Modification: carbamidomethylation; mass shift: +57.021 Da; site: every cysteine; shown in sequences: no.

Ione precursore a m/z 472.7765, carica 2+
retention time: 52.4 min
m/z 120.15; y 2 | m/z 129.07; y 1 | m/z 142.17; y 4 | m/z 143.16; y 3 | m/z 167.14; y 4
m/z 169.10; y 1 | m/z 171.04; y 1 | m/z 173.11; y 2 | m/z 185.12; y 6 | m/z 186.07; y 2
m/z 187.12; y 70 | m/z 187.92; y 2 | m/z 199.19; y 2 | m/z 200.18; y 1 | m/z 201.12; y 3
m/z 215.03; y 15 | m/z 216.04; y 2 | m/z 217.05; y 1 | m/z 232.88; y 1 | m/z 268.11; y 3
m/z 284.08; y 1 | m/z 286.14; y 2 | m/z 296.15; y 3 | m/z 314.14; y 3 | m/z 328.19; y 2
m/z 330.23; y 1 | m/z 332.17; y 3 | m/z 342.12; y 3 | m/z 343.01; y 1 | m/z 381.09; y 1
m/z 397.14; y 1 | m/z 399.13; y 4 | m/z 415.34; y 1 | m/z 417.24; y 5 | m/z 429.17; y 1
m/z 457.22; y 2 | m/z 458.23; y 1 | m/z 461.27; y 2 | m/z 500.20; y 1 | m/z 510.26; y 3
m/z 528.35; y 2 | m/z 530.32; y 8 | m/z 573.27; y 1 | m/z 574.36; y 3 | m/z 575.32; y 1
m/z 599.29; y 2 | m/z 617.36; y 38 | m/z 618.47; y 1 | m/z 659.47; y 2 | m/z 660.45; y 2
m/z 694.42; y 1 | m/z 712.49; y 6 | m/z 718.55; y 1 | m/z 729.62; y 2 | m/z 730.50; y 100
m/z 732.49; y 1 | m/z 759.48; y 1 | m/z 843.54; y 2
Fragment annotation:
  730.50 y6
  187.12 a2
  617.36 y5
  215.03 b2
  530.32 y4
  712.49 y6-H2O
  185.12 y1
  417.24 y3
  167.14 y1-H2O
  399.13 y3-H2O
  268.11 y2-H2O
  510.26 b5-H2O
  286.14 y2
  843.54 y7
  618.47 y5 isotope
Interpretation: TILSLMTR(+10.01) - confident
Modifications: a heavy SILAC label on R8 | Elemental formula: C34[13C]6H75N7[15N]4O12S | Precursor error: -1.6 ppm | Share of listed intensity explained: 77% | Source protein: ATP-citrate synthase (ACLY, P53396) | Species: Homo sapiens | Residues whose order the peaks leave open: none

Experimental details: Source organism: Homo sapiens. The sample: strain: HEK293 Flp-In T-REx; material: whole cell lysate; medium: SILAC DMEM high glucose with 10% dialyzed FBS; time: 72 h after siRNA transfection; silac mix: TRABD siRNA versus non-targeting siRNA. Enzyme used for proteolysis: trypsin. Data were collected with HCD fragmentation on Orbitrap Ascend. Expect fragment mass errors of up to 0.5 m/z.